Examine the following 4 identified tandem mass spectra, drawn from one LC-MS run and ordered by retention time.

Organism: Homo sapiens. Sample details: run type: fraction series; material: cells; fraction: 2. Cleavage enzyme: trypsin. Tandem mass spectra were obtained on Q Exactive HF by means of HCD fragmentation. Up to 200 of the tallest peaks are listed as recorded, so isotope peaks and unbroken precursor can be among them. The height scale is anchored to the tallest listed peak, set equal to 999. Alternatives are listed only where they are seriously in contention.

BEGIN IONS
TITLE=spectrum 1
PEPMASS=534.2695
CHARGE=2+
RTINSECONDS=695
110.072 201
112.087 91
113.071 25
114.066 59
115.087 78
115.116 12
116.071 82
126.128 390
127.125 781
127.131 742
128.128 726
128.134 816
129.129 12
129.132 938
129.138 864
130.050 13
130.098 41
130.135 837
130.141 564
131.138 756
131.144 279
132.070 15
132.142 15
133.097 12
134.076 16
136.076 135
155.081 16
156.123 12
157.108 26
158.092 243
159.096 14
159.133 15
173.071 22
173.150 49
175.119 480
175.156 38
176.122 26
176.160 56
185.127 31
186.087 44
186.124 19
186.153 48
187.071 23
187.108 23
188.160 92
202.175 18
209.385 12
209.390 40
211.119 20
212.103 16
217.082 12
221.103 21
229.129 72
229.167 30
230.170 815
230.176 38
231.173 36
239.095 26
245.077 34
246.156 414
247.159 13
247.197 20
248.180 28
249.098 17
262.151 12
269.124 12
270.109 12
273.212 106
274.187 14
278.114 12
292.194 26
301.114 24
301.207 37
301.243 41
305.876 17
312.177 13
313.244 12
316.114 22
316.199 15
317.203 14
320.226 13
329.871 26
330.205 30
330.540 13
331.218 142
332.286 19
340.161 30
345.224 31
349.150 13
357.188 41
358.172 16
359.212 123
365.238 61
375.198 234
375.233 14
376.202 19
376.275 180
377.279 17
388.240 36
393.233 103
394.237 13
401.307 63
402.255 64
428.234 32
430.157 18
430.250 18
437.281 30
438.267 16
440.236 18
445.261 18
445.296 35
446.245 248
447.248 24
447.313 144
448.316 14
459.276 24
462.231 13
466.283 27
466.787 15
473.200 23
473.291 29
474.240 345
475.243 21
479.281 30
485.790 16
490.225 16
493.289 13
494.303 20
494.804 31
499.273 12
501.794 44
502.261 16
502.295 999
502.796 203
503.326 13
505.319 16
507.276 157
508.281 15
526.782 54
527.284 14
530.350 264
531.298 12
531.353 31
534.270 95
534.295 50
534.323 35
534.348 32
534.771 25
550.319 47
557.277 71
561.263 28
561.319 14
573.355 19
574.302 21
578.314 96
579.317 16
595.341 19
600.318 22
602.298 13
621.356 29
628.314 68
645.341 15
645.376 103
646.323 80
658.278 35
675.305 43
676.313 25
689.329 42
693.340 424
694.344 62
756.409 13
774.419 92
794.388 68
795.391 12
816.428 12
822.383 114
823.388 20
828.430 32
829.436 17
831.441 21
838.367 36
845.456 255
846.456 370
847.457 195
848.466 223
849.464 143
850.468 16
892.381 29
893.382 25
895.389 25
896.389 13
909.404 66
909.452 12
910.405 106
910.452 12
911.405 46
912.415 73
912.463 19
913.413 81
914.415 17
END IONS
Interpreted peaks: 175.119 (y1), 246.156 (y2), 375.198 (y3), 490.225 (y4), 561.263 (y5), 675.305 (y6), 393.233 (b1), 507.276 (b2), 578.314 (b3), 693.340 (b4), 822.383 (b5), 157.108 (y1-H2O), 158.092 (y1-NH3), 229.129 (y2-NH3), 357.188 (y3-H2O), 358.172 (y3-NH3), 473.200 (y4-NH3), 658.278 (y6-NH3), 365.238 (a1), 479.281 (a2), 550.319 (a3), 794.388 (a5), 534.270 (parent^2), 301.114 (int NAD), 316.114 (int ADE), 430.157 (int NADE), 112.087 (imm R-NH3), 136.076 (imm Y), 230.170 (tag ion), 126.128 (reporter ion), 127.125 (reporter ion), 127.131 (reporter ion), 128.128 (reporter ion), 128.134 (reporter ion), 129.129 (reporter ion), 129.132 (reporter ion), 129.138 (reporter ion), 130.135 (reporter ion), 130.141 (reporter ion), 131.138 (reporter ion), 131.144 (reporter ion), 132.142 (reporter ion+i), 159.096 (y1-NH3+i), 176.122 (y1+i), 231.173 (tag ion+i), 247.159 (y2+i), 376.202 (y3+i), 394.237 (b1+i), 508.281 (b2+i), 579.317 (b3+i), 676.313 (y6+i), 694.344 (b4+i), 795.391 (a5+i), 823.388 (b5+i)
Possible sequences:
1. (tmt)-YNADEAR 99%
Order not shown by the fragments: none

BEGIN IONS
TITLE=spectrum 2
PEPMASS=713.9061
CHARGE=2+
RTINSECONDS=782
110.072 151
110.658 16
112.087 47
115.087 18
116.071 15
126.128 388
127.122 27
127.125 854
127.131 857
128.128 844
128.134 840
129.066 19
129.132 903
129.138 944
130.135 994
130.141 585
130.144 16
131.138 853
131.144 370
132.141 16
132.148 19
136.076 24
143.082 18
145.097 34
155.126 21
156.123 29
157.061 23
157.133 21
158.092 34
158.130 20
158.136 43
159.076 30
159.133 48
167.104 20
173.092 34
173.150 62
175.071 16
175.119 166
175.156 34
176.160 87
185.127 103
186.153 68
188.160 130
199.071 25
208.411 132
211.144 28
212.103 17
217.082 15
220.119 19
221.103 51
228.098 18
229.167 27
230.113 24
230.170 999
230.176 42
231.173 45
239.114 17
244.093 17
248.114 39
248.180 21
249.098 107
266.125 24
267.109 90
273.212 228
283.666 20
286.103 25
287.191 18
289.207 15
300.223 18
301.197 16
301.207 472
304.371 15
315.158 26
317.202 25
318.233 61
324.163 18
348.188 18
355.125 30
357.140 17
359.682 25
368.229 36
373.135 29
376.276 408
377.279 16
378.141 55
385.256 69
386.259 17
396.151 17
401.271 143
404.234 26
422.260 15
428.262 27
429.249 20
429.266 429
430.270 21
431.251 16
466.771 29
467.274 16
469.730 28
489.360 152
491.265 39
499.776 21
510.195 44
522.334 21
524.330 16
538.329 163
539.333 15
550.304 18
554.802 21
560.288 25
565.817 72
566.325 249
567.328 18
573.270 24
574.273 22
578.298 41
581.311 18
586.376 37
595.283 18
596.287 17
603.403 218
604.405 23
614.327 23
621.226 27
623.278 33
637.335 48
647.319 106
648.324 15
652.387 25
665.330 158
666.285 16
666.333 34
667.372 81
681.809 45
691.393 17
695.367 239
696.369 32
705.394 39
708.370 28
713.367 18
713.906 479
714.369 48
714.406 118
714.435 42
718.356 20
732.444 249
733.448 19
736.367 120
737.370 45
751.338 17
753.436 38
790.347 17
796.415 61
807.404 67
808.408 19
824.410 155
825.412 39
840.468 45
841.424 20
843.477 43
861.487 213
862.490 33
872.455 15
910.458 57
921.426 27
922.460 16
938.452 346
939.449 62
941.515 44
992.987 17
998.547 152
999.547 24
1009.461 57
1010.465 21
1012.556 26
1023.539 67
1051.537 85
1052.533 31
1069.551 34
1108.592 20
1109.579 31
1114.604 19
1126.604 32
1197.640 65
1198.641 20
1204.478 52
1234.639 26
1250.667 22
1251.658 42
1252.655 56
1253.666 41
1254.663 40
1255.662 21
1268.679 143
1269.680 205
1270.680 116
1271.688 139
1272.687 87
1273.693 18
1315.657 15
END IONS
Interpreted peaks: 376.276 (y1), 489.360 (y2), 603.403 (y3), 732.444 (y4), 861.487 (y5), 431.251 (y5^2), 998.547 (y6), 499.776 (y6^2), 1126.604 (y7), 301.207 (b1), 429.266 (b2), 566.325 (b3), 695.367 (b4), 348.188 (b4^2), 824.410 (b5), 938.452 (b6), 469.730 (b6^2), 1051.537 (b7), 586.376 (y3-NH3), 714.435 (y4-H2O), 843.477 (y5-H2O), 491.265 (y6-NH3^2), 1108.592 (y7-H2O), 1109.579 (y7-NH3), 554.802 (y7-H2O^2), 921.426 (b6-NH3), 273.212 (a1), 401.271 (a2), 538.329 (a3), 667.372 (a4), 796.415 (a5), 910.458 (a6), 1023.539 (a7), 705.394 (parent-NH3^2), 713.906 (parent^2), 239.114 (int HE-CO), 244.093 (int EN), 249.098 (int HE-H2O), 266.125 (int QH), 267.109 (int HE), 355.125 (int EEN-H2O), 373.135 (int EEN), 378.141 (int HEE-H2O), 396.151 (int HEE), 510.195 (int HEEN), 110.072 (imm H), 230.170 (tag ion), 126.128 (reporter ion), 127.122 (reporter ion), 127.125 (reporter ion), 127.131 (reporter ion), 128.128 (reporter ion), 128.134 (reporter ion), 129.132 (reporter ion), 129.138 (reporter ion), 130.135 (reporter ion), 130.141 (reporter ion), 130.144 (reporter ion), 131.138 (reporter ion), 131.144 (reporter ion), 132.141 (reporter ion+i), 132.148 (reporter ion+i), 231.173 (tag ion+i), 377.279 (y1+i), 430.270 (b2+i), 539.333 (a3+i), 567.328 (b3+i), 604.405 (y3+i), 696.369 (b4+i), 714.406 (parent^2+i), 733.448 (y4+i), 825.412 (b5+i), 862.490 (y5+i), 939.449 (b6+i), 999.547 (y6+i), 1052.533 (b7+i)
Possible sequences:
1. (tmt)-AQHEENIK(tmt) 99%
Order not shown by the fragments: none

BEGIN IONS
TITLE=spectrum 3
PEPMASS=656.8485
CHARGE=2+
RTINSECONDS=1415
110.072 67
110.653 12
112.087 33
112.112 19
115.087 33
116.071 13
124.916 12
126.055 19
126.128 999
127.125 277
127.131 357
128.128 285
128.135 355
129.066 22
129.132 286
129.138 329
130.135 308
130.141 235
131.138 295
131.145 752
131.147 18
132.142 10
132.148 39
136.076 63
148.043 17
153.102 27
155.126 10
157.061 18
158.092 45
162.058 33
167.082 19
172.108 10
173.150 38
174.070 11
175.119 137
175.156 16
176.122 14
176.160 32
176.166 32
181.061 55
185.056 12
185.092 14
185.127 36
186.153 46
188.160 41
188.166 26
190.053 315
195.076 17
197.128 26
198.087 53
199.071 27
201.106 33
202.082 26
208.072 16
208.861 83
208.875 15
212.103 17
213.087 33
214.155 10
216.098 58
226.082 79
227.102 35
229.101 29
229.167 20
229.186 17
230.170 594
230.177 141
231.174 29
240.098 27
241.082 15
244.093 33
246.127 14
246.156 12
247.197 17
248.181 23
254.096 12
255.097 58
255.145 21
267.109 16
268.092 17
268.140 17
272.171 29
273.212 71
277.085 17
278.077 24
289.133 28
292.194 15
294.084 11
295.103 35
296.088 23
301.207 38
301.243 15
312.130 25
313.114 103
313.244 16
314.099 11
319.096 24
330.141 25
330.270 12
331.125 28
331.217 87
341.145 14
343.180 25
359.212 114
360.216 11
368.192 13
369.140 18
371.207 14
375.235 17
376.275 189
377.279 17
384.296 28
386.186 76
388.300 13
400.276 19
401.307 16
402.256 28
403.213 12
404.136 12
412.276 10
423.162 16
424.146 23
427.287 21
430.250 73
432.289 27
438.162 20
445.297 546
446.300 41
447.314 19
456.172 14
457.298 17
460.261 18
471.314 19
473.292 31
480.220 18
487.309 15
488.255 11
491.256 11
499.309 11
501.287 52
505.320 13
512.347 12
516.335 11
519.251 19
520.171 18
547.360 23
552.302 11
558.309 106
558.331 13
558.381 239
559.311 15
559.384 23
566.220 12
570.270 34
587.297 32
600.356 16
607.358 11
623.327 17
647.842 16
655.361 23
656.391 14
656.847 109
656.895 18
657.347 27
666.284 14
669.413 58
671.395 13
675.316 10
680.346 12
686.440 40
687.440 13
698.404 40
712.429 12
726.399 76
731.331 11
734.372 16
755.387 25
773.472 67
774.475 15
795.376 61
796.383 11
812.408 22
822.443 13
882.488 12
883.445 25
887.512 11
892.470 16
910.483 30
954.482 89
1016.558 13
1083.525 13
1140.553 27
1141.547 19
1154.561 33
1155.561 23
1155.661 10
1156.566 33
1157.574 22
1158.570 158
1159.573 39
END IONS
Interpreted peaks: 175.119 (y1), 403.213 (y3), 587.297 (y5), 755.387 (y7), 812.408 (y8), 883.445 (y9), 954.482 (y10), 359.212 (b1), 430.250 (b2), 501.287 (b3), 558.309 (b4), 726.399 (b6), 910.483 (b8), 158.092 (y1-NH3), 289.133 (y2-NH3), 386.186 (y3-NH3), 570.270 (y5-NH3), 795.376 (y8-NH3), 892.470 (b8-H2O), 331.217 (a1), 402.256 (a2), 473.292 (a3), 698.404 (a6), 882.488 (a8), 647.842 (parent-H2O^2), 656.847 (parent^2), 112.087 (imm R-NH3), 230.170 (tag ion), 126.128 (reporter ion), 127.125 (reporter ion), 127.131 (reporter ion), 128.128 (reporter ion), 128.135 (reporter ion), 129.132 (reporter ion), 129.138 (reporter ion), 130.135 (reporter ion), 130.141 (reporter ion), 131.138 (reporter ion), 131.145 (reporter ion), 131.147 (reporter ion), 132.142 (reporter ion+i), 132.148 (reporter ion+i), 176.122 (y1+i), 231.174 (tag ion+i), 360.216 (b1+i), 559.311 (b4+i), 657.347 (parent^2+i), 796.383 (y8-NH3+i)
Possible sequences:
1. (tmt)-EAAGPAPSPMR 99%
Order not shown by the fragments: P5-A6, P7-S8, P9-M10

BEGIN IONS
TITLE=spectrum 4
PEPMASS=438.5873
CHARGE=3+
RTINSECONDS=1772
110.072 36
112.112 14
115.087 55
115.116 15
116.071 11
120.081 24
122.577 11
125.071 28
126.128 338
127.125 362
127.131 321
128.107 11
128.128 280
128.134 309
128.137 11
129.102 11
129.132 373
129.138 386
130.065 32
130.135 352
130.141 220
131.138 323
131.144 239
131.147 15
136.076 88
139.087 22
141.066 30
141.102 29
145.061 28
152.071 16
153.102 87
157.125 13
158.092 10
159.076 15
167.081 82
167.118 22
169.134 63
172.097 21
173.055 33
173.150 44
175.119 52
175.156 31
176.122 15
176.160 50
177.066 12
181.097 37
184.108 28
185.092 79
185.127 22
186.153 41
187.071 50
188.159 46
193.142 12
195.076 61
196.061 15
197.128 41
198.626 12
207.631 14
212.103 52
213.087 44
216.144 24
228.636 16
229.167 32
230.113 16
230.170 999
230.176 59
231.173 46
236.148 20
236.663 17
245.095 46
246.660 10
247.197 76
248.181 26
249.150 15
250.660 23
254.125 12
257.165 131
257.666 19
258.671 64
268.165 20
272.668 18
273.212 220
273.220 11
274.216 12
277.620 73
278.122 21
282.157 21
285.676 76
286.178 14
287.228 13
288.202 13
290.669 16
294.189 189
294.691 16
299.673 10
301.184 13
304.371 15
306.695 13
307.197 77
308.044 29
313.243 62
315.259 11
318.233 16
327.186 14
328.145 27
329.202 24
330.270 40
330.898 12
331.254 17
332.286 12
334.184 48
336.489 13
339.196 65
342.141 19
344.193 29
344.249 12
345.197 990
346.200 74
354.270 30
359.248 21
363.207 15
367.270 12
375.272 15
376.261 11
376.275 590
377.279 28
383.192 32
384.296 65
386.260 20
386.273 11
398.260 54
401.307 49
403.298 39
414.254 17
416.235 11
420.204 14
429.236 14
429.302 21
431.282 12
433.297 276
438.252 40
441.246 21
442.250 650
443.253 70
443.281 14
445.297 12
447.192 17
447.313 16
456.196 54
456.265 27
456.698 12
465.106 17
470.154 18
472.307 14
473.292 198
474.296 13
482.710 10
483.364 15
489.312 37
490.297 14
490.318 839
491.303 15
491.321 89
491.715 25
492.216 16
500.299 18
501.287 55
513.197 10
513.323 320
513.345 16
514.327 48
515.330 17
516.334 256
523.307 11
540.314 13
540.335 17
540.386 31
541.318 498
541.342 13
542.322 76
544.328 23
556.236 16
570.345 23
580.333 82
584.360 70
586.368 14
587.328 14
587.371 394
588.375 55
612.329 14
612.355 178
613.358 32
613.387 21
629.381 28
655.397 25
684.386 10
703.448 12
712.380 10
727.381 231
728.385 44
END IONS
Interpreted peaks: 376.275 (y1), 490.318 (y2), 587.371 (y3), 294.189 (y3^2), 345.197 (b1), 442.250 (b2), 541.318 (b3), 612.355 (b4), 727.381 (b5), 359.248 (y1-NH3), 472.307 (y2-H2O), 473.292 (y2-NH3), 570.345 (y3-NH3), 285.676 (y3-NH3^2), 684.386 (y4-H2O), 523.307 (b3-H2O), 414.254 (a2), 513.323 (a3), 584.360 (a4), 159.076 (int AD-CO), 169.134 (int PV-CO), 184.108 (int PN-CO), 185.092 (int DP-CO), 187.071 (int AD), 197.128 (int PV), 212.103 (int PN), 213.087 (int DP), 268.165 (int PVA), 383.192 (int PVAD), 230.170 (tag ion), 126.128 (reporter ion), 127.125 (reporter ion), 127.131 (reporter ion), 128.128 (reporter ion), 128.134 (reporter ion), 128.137 (reporter ion), 129.132 (reporter ion), 129.138 (reporter ion), 130.135 (reporter ion), 130.141 (reporter ion), 131.138 (reporter ion), 131.144 (reporter ion), 131.147 (reporter ion), 231.173 (tag ion+i), 286.178 (y3-NH3^2+i), 294.691 (y3^2+i), 346.200 (b1+i), 377.279 (y1+i), 443.253 (b2+i), 474.296 (y2-NH3+i), 491.321 (y2+i), 514.327 (a3+i), 515.330 (a3+2i), 542.322 (b3+i), 588.375 (y3+i), 613.358 (b4+i), 728.385 (b5+i)
Possible sequences:
1. (tmt)-DPVADPNK(tmt) 99%
Order not shown by the fragments: none